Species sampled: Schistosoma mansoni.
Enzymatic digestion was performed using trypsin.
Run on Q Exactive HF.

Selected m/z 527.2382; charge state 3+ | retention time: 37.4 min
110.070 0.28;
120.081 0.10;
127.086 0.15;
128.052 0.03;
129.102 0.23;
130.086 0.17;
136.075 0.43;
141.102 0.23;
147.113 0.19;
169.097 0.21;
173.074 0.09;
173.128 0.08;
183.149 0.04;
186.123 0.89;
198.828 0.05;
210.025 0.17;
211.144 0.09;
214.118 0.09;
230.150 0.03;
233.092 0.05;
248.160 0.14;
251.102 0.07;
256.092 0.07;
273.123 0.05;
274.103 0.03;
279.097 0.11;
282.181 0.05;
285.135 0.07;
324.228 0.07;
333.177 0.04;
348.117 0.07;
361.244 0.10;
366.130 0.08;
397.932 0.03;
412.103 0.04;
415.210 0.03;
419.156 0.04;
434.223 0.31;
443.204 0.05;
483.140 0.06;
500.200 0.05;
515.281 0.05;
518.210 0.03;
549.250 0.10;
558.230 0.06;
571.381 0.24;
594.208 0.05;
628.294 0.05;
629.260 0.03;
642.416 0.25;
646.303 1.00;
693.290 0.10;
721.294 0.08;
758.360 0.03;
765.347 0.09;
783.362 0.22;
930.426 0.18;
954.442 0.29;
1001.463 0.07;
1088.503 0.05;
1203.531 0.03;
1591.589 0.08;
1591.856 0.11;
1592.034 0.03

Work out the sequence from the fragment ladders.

The precursor at m/z 527.2382 with charge 3+ has a neutral mass of 1578.693 Da.

In the y series, reading runs from the C-terminus and begins at water plus a proton (19.018):
y1 147.113: +128.095 = K
y? 333.177: +186.064 = a gap consistent with W, or A + D, or E + G
y? 434.223: +101.046 = T
y? 549.250: +115.027 = D
y? 646.303: +97.053 = P
y? 783.362: +137.059 = H
y? 930.426: +147.064 = F
y? 1001.463: +71.037 = A
y? 1088.503: +87.040 = S
y? 1203.531: +115.028 = D
From the last y ion to the intact peptide (MH+): 376.17 = a stretch of undetermined residues

Putting the steps together: [376.17 Da]DSAFHPDT[186.064 Da]K. This is not a full sequence.

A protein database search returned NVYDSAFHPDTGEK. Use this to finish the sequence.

376.17 Da is NVY, whose residues add up to 376.175.
186.064 Da is GE, whose residues add up to 186.064.
Calculated mass 1578.695 Da; observed 1578.693 Da.

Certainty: 99%
Annotation:
110.070,H immonium
120.081,F immonium
129.102,y1-H2O
130.086,y1-NH3
136.075,Y immonium
147.113,y1
186.123,a2
214.118,b2
251.102,internal-YD-CO
256.092,internal-DSA-H2O
274.103,internal-DSA
279.097,internal-YD
285.135,internal-FH
333.177,y3
348.117,internal-YDS-H2O
366.130,internal-YDS
434.223,y4
443.204,internal-SAFH
500.200,internal-PDTGE
549.250,y5
628.294,y6-H2O
646.303,y6
765.347,y7-H2O
783.362,y7
930.426,y8
1001.463,y9
1088.503,y10
1203.531,y11